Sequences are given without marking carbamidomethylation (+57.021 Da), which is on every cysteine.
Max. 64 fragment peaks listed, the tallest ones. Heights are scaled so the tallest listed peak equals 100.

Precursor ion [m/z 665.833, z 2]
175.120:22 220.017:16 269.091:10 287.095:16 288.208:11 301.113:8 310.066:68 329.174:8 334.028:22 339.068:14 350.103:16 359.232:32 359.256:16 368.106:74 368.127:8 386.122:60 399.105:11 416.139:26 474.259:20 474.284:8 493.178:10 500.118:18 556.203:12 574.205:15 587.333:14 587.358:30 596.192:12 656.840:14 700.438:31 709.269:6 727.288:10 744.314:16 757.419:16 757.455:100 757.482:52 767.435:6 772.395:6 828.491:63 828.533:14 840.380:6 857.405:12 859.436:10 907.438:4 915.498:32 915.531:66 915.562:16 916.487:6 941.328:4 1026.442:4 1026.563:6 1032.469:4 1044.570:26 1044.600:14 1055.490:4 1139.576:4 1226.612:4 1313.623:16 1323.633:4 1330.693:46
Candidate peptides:
- DGNESAGLIDALR (0.99)
Molecular formula: C54H91N17O22 | Theoretical neutral mass: 1329.6525 Da | Explained intensity: 44% | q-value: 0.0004
Identified fragments:
175.12 y1
288.21 y2
474.26 y4
587.36 y5
700.44 y6
757.46 y7
828.49 y8
915.53 y9
1044.57 y10
287.10 b3
416.14 b4
574.21 b6
744.31 b8
857.41 b9
1026.56 y10-H2O
269.09 b3-H2O
556.20 b6-H2O
727.29 b8-NH3
840.38 b9-NH3
1026.44 b11-NH3
656.84 parent-H2O 2+
301.11 int. GNE

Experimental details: The study checks expression of a recombinant fusion protein (MPB70 C-terminal region with the SARS-CoV-2 spike receptor-binding domain) in Mycobacterium bovis BCG. Culture filtrate and cell lysate of parental BCG and recombinant BCG 70C-RBD were separated by SDS-PAGE, and bands near 40 and 60 kDa were analysed by LC-MS/MS. Conditions of this sample: organism: Mycobacterium bovis BCG; medium: Sauton medium; extract: SDS-PAGE gel band, in-gel trypsin digest. The proteins were cleaved with trypsin. These spectra were measured on TripleTOF 5600.